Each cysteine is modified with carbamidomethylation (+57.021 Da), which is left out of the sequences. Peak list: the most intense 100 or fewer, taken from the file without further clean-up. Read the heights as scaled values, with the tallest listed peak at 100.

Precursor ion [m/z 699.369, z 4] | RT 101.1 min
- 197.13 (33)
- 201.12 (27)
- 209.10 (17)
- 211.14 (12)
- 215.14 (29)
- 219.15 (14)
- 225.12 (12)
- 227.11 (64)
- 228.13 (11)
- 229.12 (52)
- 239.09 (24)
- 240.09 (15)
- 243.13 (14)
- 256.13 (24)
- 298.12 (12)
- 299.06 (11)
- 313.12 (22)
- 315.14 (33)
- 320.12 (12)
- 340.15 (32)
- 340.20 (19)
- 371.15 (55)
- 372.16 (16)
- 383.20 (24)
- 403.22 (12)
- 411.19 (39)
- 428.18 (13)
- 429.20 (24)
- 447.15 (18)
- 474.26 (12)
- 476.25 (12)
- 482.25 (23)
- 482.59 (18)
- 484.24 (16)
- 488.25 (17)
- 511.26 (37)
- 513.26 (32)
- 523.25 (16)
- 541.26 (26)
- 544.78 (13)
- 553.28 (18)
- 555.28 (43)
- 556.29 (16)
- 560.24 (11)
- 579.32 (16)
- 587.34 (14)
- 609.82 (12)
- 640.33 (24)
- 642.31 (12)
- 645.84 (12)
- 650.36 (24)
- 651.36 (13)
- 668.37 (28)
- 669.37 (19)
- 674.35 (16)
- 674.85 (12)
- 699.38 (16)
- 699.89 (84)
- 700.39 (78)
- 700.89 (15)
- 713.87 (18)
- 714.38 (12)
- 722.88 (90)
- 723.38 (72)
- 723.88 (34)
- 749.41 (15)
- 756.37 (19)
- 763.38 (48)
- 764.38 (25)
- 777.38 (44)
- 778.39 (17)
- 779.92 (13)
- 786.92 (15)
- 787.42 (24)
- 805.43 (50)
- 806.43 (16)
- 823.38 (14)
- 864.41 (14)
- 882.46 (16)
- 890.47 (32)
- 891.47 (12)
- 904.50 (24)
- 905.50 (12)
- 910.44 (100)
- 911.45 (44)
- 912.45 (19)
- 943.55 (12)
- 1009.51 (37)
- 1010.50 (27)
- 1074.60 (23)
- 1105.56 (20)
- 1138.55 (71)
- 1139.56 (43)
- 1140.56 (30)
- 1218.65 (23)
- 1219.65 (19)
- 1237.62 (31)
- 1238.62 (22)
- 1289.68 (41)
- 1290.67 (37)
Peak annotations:
910.44,b8
722.88,y14²⁺
723.38,y14²⁺ M+1
1138.55,b10
227.11,y2
371.15,int. PGTD
805.43,y7
763.38,b7
911.45,b8 M+1
555.28,y5
1139.56,b10 M+1
1009.51,b9
723.88,y14²⁺ M+2
1237.62,b11
1140.56,b10 M+2
668.37,y6
541.26,int. PGTDGL
764.38,b7 M+1
256.13,int. PGT
904.50,y8
787.42,y7-H2O
650.36,y6-H2O
482.25,y14³⁺
1074.60,y10
1238.62,b11 M+1
669.37,y6 M+1
912.45,b8 M+2
340.20,y3
713.87,y14-H2O²⁺
482.59,y14³⁺ M+1
209.10,y2-H2O
488.25,b4
806.43,y7 M+1
556.29,y5 M+1
372.16,int. PGTD M+1
882.46,a8
674.35,y13²⁺
651.36,y6-H2O M+1
428.18,int. PGTDG
403.22,y7²⁺
674.85,y13²⁺ M+1
714.38,y14-H2O²⁺ M+1
320.12,int. DFG
905.50,y8 M+1
645.84,y12²⁺
What it could be:
- KIMDFGAFVEVLPGTDGLVHISQLAH (near certain)
Monoisotopic mass: 2793.4524 Da
Bonds covered: 16 of 25
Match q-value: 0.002
Protein: Polyribonucleotide nucleotidyltransferase (pnp, A0A0K2GJQ2)
Protein positions: 629-654
Taxon: Nitrospira moscoviensis
Peptide ends: one end was not made by the enzyme

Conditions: The analysed material came from Nitrospira moscoviensis. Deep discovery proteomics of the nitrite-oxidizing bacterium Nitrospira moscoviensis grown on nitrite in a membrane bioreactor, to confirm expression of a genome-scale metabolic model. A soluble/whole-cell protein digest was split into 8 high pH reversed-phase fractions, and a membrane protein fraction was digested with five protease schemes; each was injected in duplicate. The enzyme used for digestion was trypsin. The instrument was Q Exactive.